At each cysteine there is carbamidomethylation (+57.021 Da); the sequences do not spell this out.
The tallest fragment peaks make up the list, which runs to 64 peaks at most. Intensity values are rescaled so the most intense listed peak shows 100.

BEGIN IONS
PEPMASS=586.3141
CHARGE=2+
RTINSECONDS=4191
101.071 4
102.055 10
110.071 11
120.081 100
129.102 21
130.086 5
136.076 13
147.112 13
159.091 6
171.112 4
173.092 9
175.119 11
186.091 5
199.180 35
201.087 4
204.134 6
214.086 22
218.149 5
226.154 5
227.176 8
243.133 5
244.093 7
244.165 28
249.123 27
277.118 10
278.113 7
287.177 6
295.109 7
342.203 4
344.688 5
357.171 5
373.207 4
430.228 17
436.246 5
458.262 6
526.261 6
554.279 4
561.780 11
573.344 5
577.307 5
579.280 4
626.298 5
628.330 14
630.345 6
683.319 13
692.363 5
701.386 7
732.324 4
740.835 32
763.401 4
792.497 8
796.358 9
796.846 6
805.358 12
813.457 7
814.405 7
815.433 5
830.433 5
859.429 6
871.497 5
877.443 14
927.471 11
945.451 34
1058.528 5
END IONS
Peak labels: y1 (147.11); y2 (218.15); y4 (430.23); y6 (630.35); y7 (701.39); y8 (830.43); y9 (945.45); y10 (1058.53); b2 (227.18); b3 (342.20); y1-H2O (129.10); y1-NH3 (130.09); a2 (199.18); precursor-H2O++ (577.31); imm. E (102.06)
Peptide matches:
* LIDEASLPDAK	99%
Matched intensity: 26%; Bonds covered: 8 of 10

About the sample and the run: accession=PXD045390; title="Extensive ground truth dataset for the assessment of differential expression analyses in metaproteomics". The protease here was trypsin. Instrument and fragmentation method: Orbitrap Exploris 480, HCD.